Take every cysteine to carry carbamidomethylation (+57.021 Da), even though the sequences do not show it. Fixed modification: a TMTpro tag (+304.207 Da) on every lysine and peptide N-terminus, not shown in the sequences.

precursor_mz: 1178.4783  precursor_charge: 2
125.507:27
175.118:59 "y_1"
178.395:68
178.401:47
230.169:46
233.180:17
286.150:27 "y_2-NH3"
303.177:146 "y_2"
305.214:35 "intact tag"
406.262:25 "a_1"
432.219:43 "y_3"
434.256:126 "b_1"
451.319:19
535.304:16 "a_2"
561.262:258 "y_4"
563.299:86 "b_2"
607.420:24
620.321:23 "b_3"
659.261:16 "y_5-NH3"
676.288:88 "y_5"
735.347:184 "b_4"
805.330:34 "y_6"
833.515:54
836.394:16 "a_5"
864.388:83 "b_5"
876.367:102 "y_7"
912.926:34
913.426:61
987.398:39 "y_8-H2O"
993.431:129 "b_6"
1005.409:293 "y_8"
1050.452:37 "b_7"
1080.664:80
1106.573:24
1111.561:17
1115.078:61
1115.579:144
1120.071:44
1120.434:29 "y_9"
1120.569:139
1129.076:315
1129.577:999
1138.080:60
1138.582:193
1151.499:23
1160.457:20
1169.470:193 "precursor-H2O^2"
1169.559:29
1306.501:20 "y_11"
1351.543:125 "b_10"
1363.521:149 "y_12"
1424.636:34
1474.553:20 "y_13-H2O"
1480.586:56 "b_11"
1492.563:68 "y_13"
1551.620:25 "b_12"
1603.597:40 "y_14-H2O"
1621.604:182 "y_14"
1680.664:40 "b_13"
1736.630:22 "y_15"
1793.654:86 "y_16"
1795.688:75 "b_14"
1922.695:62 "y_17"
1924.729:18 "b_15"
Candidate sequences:
- EEGDEEGEGDEAEDEEQR	0.99
Monoisotopic mass: 2354.9431 Da; Precursor mass error: -0.4 ppm; Intensity explained: 54%; Backbone bonds with an ion: 16 of 17; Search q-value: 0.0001; Protein: Transcription elongation factor SPT6 (SUPT6H, Q7KZ85); Taxon: Homo sapiens; Precursor neutral mass: 2354.942 Da; Residues whose order the peaks leave open: E8-G9

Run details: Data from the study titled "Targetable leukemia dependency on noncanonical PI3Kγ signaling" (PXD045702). Sample source (organism): Homo sapiens. Sample details: extract: phosphopeptide enrichment (Fe-NTA). Digestion enzyme: trypsin. MS/MS on Orbitrap Fusion Lumos, fragmentation by HCD.